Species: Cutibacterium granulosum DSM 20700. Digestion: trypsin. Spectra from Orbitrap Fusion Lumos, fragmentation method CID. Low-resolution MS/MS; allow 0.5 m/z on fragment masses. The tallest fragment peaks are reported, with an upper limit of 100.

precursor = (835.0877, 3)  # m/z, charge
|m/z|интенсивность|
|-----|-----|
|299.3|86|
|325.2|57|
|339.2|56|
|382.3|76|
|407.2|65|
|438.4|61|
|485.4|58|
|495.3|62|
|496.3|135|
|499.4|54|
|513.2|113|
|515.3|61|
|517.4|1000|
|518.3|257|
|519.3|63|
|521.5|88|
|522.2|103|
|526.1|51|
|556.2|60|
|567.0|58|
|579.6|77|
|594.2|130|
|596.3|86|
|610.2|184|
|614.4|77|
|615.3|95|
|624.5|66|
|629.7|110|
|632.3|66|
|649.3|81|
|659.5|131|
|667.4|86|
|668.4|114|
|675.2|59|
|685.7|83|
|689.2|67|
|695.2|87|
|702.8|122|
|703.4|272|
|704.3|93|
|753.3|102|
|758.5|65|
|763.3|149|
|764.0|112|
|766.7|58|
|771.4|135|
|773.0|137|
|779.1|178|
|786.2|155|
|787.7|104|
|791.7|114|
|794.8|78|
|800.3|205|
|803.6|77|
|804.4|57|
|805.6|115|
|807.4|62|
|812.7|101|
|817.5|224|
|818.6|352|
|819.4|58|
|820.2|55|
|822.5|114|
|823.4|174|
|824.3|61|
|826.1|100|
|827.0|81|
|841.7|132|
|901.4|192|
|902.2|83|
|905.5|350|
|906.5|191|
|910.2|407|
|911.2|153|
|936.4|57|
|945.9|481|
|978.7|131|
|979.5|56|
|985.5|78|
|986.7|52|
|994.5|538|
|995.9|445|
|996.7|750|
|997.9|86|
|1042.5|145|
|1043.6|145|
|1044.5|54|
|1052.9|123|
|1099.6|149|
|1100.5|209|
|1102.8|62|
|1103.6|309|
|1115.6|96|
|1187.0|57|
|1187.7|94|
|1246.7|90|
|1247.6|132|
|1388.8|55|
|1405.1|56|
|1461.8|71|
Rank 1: AVQTLTAHGVHAAFGHSDADAGITR
Conf.: confident, 99%
Could also be: -
Modified residues: none | Elemental formula: C107H167N35O35 | Monoisotopic mass: 2502.2364 Da | Precursor error: +2.0 ppm | Backbone bonds with an ion: 17 of 24
Assignments: 299.3 is b3, 382.3 is b4-H2O, 485.4 is a5, 495.3 is b5-H2O, 496.3 is b5-NH3, 499.4 is y5-H2O, 517.4 is y5, 518.3 is y5+i, 594.2 is b12²⁺, 596.3 is b6-H2O, 629.7 is b13²⁺, 632.3 is y6, 659.5 is y13²⁺, 667.4 is b7-H2O, 668.4 is b7-NH3, 695.2 is y14²⁺, 703.4 is y7, 704.3 is y7+i, 800.3 is b16²⁺, 818.6 is y8, 819.4 is y8+i, 822.5 is b8, 841.7 is y17²⁺, 905.5 is y9, 906.5 is y9+i, 910.2 is y18²⁺, 945.9 is y19²⁺, 978.7 is b10, 979.5 is b10+i, 995.9 is y20²⁺, 1042.5 is y10, 1043.6 is y21-H2O²⁺, 1052.9 is y21²⁺, 1099.6 is y11, 1115.6 is b11, 1246.7 is y12, 1388.8 is y14, 1461.8 is b15